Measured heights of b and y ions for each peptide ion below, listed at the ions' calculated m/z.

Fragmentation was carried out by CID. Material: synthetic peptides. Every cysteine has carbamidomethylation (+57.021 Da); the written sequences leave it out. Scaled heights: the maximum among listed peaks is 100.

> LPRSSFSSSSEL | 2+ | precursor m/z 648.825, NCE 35
211.144 1 b(2)
261.145 4 y(2)
348.177 4 y(3)
367.245 4 b(3)
388.208 1 b(7) 2+
431.725 1 b(8) 2+
435.209 5 y(4)
454.277 2 b(4)
475.241 2 b(9) 2+
518.757 6 b(10) 2+
522.241 6 y(5)
541.309 4 b(5)
583.278 100 b(11) 2+
592.283 15 y(11) 2+
609.273 7 y(6)
688.378 16 b(6)
756.341 2 y(7)
775.410 14 b(7)
843.373 1 y(8)
862.442 14 b(8)
930.405 2 y(9)
949.474 17 b(9)
1036.506 17 b(10)
1086.506 1 y(10)
1165.548 5 b(11)
1183.559 1 y(11)

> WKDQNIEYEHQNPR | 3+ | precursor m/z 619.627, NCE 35
175.119 1 y(1)
193.611 1 y(3) 2+
257.640 1 y(4) 2+
272.172 4 y(2)
315.182 3 b(2)
326.170 6 y(5) 2+
336.659 1 b(5) 2+
386.215 5 y(3)
390.691 1 y(6) 2+
393.201 1 b(6) 2+
430.208 2 b(3)
457.722 1 b(7) 2+
472.223 9 y(7) 2+
514.273 10 y(4)
536.744 4 y(8) 2+
593.286 3 y(9) 2+
603.775 1 b(9) 2+
650.307 6 y(10) 2+
651.332 11 y(5)
672.304 5 b(10) 2+
672.310 5 b(5)
714.337 9 y(11) 2+
736.334 2 b(11) 2+
771.850 100 y(12) 2+
780.375 4 y(6)
785.394 2 b(6)
793.355 3 b(12) 2+
835.898 17 y(13) 2+
841.882 7 b(13) 2+
914.437 3 b(7)
943.438 5 y(7)
1072.481 5 y(8)
1077.500 1 b(8)
1185.565 1 y(9)
1206.543 2 b(9)
1299.608 1 y(10)
1343.601 1 b(10)
1427.666 1 y(11)
1542.693 1 y(12)

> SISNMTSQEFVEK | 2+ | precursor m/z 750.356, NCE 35
276.155 10 y(2)
288.155 3 b(3)
375.224 13 y(3)
390.200 1 y(6) 2+
402.198 4 b(4)
484.240 1 y(8) 2+
522.292 26 y(4)
533.239 21 b(5)
549.760 2 y(9) 2+
606.782 4 y(10) 2+
634.286 7 b(6)
650.298 83 y(11) 2+
651.335 25 y(5)
721.319 3 b(7)
779.393 20 y(6)
849.377 7 b(8)
866.425 53 y(7)
967.473 100 y(8)
978.420 9 b(9)
1098.514 21 y(9)
1125.488 10 b(10)
1212.557 14 y(10)
1224.557 14 b(11)
1299.589 35 y(11)
1353.599 11 b(12)

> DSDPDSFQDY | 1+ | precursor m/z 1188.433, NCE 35
415.146 2 b(4)
425.167 5 y(3)
530.173 2 b(5)
572.235 6 y(4)
617.205 8 b(6)
659.267 8 y(5)
764.273 80 b(7)
774.294 1 y(6)
871.347 100 y(7)
892.332 79 b(8)
986.374 25 y(8)
1007.359 64 b(9)
1073.406 2 y(9)